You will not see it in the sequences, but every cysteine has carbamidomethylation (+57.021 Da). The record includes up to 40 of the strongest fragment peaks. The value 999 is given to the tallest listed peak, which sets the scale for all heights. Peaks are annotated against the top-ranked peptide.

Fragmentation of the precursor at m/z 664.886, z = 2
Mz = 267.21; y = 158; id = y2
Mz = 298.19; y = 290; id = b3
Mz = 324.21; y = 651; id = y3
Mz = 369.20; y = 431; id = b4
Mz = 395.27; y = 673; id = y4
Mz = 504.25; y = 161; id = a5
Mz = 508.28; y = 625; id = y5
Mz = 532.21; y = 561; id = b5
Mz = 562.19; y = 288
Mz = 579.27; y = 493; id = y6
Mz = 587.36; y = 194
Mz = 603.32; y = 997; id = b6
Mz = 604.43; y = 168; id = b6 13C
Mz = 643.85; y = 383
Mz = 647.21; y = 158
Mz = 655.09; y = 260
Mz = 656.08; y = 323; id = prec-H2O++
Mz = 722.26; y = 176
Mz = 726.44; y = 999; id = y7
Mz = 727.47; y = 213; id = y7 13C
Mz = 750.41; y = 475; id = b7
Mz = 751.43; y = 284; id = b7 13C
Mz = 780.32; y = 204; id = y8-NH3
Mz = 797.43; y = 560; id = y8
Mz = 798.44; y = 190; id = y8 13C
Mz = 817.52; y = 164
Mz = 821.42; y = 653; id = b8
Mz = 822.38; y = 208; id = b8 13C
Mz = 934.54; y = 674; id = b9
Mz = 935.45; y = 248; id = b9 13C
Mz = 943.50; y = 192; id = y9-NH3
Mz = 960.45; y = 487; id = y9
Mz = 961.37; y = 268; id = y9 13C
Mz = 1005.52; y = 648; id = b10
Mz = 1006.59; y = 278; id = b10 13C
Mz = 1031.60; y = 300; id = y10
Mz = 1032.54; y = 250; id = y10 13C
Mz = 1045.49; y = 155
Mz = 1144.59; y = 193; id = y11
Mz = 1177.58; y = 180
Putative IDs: {"ALLAYAFALAGNK(+6.02)": "99%"}
PTMs: a heavy SILAC label on K13
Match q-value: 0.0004
Source protein: Pregnancy zone protein (Pzp, Q61838)
Protein positions: 1160-1172
Species: Mus musculus
Neutral mass: 1327.757 Da
Order not fixed by the main ion series: A1-L2, N12-K13

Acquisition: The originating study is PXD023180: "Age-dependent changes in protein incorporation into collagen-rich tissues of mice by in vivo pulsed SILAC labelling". The sample was sourced from Mus musculus. Experimental condition: treatment: pulsed SILAC heavy lysine diet. Digestion was done with trypsin. For these spectra the fragmentation method was CID. The fragment scans are low resolution (about ±0.5 m/z).